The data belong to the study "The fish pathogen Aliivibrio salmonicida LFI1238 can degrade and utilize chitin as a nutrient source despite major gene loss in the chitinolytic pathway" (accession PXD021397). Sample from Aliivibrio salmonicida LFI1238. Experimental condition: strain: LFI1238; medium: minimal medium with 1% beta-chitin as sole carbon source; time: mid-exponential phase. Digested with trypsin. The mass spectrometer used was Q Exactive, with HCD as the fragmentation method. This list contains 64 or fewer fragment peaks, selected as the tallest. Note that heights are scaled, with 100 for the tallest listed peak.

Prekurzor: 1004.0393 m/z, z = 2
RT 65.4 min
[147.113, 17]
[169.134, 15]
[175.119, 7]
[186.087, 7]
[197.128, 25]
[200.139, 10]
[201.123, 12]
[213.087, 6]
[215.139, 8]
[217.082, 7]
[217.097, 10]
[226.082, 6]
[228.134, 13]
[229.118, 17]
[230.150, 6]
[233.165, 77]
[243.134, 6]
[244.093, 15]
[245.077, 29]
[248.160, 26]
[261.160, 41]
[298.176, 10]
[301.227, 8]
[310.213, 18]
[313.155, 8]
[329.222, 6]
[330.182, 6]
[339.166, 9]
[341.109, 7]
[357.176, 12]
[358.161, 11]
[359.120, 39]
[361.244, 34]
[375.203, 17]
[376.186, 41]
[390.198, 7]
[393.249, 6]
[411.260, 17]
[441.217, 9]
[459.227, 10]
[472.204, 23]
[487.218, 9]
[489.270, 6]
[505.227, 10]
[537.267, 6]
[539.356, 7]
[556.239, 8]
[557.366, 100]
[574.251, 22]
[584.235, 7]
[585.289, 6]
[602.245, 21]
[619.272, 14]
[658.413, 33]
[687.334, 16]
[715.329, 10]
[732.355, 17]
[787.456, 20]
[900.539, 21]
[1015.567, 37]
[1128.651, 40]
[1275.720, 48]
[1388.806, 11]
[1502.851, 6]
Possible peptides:
- FLDENLFLDIETPVLTK (99%)
Mods: none
Theoretical neutral mass: 2006.0612 Da
Bond coverage: 14 of 16
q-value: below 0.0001
Protein's organism: Aliivibrio salmonicida
Matched peaks:
[147.113, 17] (y1)
[169.134, 15] (internal PV-CO)
[175.119, 7] (n/a)
[186.087, 7] (n/a)
[197.128, 25] (internal PV)
[200.139, 10] (internal NL-CO)
[201.123, 12] (internal LD-CO)
[213.087, 6] (n/a)
[215.139, 8] (internal LT)
[217.082, 7] (internal DE-CO)
[217.097, 10] (n/a)
[226.082, 6] (internal EN-H2O)
[228.134, 13] (internal NL)
[229.118, 17] (internal LD)
[230.150, 6] (y2-H2O)
[233.165, 77] (a2)
[243.134, 6] (internal IE)
[244.093, 15] (internal EN)
[245.077, 29] (internal DE)
[248.160, 26] (y2)
[261.160, 41] (b2)
[298.176, 10] (internal TPV)
[301.227, 8] (n/a)
[310.213, 18] (internal PVL)
[313.155, 8] (n/a)
[329.222, 6] (n/a)
[330.182, 6] (n/a)
[339.166, 9] (internal ENL-H2O)
[341.109, 7] (internal DEN-H2O)
[357.176, 12] (internal ENL)
[358.161, 11] (internal LDE)
[359.120, 39] (internal DEN)
[361.244, 34] (y3)
[375.203, 17] (internal NLF)
[376.186, 41] (b3)
[390.198, 7] (n/a)
[393.249, 6] (n/a)
[411.260, 17] (internal TPVL)
[441.217, 9] (n/a)
[459.227, 10] (n/a)
[472.204, 23] (internal LDEN)
[487.218, 9] (b4-H2O)
[489.270, 6] (internal LFLD)
[505.227, 10] (b4)
[537.267, 6] (n/a)
[539.356, 7] (y5-H2O)
[556.239, 8] (n/a)
[557.366, 100] (y5)
[574.251, 22] (n/a)
[584.235, 7] (n/a)
[585.289, 6] (n/a)
[602.245, 21] (b5-NH3)
[619.272, 14] (b5)
[658.413, 33] (y6)
[687.334, 16] (n/a)
[715.329, 10] (b6-NH3)
[732.355, 17] (b6)
[787.456, 20] (y7)
[900.539, 21] (y8)
[1015.567, 37] (y9)
[1128.651, 40] (y10)
[1275.720, 48] (y11)
[1388.806, 11] (y12)
[1502.851, 6] (y13)